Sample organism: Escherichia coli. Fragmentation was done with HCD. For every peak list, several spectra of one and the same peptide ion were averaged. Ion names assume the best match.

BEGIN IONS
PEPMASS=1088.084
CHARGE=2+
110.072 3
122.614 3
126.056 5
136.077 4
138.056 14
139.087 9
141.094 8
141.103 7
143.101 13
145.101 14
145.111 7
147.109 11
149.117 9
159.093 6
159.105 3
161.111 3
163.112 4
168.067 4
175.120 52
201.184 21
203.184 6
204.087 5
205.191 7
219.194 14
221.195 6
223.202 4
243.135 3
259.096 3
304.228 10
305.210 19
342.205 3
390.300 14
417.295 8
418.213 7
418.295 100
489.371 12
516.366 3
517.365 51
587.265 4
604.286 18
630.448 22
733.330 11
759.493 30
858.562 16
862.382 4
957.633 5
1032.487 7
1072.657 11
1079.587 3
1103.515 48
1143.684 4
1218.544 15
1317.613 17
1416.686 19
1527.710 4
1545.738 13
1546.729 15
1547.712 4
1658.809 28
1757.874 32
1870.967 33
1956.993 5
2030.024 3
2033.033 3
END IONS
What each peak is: imm W at 159.093, y_1+ at 175.120, int(LE) at 243.135, int(EE) at 259.096, whole tag at 305.210, int(VLE) at 342.205, a_1+ at 390.300, y_4+ at 418.213, b_1+ at 418.295, a_2+ at 489.371, b_2+ at 517.365, y_5-NH3+ at 587.265, y_5+ at 604.286, b_3+ at 630.448, y_6+ at 733.330, b_4+ at 759.493, b_5+ at 858.562, y_7+ at 862.382, b_6+ at 957.633, y_9+ at 1032.487, b_7+ at 1072.657, prec-NH3++ at 1079.587, y_10+ at 1103.515, b_8+ at 1143.684, y_11+ at 1218.544, y_12+ at 1317.613, y_13+ at 1416.686, y_14-H2O+ at 1527.710, y_14+ at 1545.738, y_14+ M+1 at 1546.729, y_14+ M+2 at 1547.712, y_15+ at 1658.809, y_16+ at 1757.874
Leading candidate: [+304.2054]-LVLEVVDAGIEEWGADR (confidence 99%)
Elemental formula: C90[13C]7H155N24[15N]O31
Explained intensity: 70%
Backbone bonds with an ion: 13 of 16
From protein: N-ethylmaleimide reductase (nemA, P77258)
Taxon: Escherichia coli
Residues whose order the peaks leave open: G9-I10, G14-D16